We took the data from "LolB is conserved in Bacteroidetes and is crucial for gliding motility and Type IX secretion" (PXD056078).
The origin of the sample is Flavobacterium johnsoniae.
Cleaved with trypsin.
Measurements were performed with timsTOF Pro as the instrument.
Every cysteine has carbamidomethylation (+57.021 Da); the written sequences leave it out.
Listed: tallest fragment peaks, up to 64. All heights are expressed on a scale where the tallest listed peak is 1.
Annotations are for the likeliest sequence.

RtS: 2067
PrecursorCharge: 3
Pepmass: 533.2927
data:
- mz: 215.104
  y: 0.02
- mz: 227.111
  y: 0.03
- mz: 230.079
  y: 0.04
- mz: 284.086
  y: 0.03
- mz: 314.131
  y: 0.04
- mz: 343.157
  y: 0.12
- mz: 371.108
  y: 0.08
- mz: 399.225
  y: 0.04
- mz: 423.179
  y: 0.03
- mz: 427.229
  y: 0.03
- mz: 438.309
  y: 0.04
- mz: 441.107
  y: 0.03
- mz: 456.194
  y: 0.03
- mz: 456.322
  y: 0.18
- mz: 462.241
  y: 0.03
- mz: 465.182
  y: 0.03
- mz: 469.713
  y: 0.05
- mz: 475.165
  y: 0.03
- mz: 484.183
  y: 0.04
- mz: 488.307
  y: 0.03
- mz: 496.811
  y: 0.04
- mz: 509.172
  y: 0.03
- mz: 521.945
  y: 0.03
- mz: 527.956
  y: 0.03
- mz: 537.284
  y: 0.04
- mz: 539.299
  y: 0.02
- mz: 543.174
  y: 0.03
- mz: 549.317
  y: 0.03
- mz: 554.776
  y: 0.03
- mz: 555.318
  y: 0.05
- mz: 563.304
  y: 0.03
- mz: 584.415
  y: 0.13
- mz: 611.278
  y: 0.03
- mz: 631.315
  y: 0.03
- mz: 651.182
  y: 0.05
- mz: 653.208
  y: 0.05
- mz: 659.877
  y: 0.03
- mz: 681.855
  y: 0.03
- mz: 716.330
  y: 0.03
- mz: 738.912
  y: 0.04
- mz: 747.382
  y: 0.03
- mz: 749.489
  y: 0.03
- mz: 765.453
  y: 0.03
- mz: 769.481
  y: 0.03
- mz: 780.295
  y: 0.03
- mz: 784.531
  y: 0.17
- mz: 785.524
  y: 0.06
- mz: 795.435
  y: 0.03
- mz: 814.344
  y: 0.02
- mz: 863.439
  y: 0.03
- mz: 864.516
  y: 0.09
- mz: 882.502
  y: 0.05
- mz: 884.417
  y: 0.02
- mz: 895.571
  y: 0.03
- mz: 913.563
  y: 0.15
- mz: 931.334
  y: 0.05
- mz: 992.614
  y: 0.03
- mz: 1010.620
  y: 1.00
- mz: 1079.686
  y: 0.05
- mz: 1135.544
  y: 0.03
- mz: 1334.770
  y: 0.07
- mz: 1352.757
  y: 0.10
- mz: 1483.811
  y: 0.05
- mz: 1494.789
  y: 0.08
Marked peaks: {"456.322": "y(4)", "584.415": "y(5)", "784.531": "y(7)", "913.563": "y(8)", "1010.620": "y(9)", "1352.757": "y(12)", "1483.811": "y(13)", "475.165": "b(4)", "814.344": "b(7)", "438.309": "y(4)-H2O", "895.571": "y(8)-H2O", "992.614": "y(9)-H2O", "496.811": "y(9)-H2O²⁺", "1334.770": "y(12)-H2O", "230.079": "int(ND)", "555.318": "int(PESIK)"}
Proposed peptide: NMNDLPESIKPIVK
Match probability: 0.99
Lower-ranked matches: nothing close
Modified residues: none
Molecular formula: C70H120N18O22S
Theoretical neutral mass: 1596.8545 Da
Matched intensity: 54%
Cleavages seen: 8 of 13
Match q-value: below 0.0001
From protein: ATP synthase subunit alpha (atpA, A5FL34)
Taxon: Flavobacterium johnsoniae
Residues whose order the peaks leave open: N3-D4, S8-I9, P11-K14